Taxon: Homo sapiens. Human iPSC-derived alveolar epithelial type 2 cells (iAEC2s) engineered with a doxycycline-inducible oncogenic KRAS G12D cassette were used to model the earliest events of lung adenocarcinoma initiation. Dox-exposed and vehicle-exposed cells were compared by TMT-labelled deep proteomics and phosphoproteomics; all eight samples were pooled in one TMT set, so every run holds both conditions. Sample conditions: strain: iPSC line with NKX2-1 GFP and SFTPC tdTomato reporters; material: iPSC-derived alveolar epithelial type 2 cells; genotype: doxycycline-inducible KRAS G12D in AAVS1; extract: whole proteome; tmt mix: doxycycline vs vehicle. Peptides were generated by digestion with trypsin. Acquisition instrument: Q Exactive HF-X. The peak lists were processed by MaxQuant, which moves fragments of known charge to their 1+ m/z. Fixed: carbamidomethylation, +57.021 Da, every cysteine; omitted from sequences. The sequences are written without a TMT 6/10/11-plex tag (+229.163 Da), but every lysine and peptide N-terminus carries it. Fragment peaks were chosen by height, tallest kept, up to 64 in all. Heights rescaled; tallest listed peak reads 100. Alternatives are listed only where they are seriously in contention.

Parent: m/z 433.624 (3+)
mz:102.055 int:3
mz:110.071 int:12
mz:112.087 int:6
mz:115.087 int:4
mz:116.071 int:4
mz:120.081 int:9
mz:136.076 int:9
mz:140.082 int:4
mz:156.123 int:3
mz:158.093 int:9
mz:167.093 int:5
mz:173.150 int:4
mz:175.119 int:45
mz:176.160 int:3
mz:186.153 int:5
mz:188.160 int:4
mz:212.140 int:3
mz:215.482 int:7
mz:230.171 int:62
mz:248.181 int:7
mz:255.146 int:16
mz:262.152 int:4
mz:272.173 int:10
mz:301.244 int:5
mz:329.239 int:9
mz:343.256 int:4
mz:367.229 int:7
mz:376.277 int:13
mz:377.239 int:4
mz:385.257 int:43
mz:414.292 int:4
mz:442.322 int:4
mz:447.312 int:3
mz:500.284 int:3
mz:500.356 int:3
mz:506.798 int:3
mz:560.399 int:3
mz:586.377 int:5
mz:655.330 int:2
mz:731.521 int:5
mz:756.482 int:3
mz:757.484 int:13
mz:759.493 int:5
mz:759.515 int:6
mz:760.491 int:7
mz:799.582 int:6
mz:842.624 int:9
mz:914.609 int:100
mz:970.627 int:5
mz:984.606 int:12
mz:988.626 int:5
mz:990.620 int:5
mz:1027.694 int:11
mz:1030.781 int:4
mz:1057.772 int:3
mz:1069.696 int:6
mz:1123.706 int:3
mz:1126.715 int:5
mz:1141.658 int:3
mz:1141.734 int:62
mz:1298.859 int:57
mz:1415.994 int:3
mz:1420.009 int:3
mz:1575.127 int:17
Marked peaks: Imm-R-NH3 = 112.087, y1-NH3 = 158.093, y1 = 175.119, cleaved tag = 230.171, y2-NH3 = 255.146, y2 = 272.173, a1 = 301.244, b1 = 329.239, y3 = 385.257, b2 = 442.322, y4 = 500.284, int(LKD) = 586.377, b3 = 799.582, b4 = 914.609, y6 = 970.627, b5 = 1027.694, prec = 1298.859
Putative peptide: VLKDLPR (99%)
Modifications: only the fixed ones
Molecular formula: C54[13C]8H109N13[15N]2O14
Theoretical neutral mass: 1297.8488 Da
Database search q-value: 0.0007
Protein match: Pyruvate carboxylase, mitochondrial (PC, P11498)
Protein positions: 967-973
Organism: Homo sapiens
Observed mass: 1297.850 Da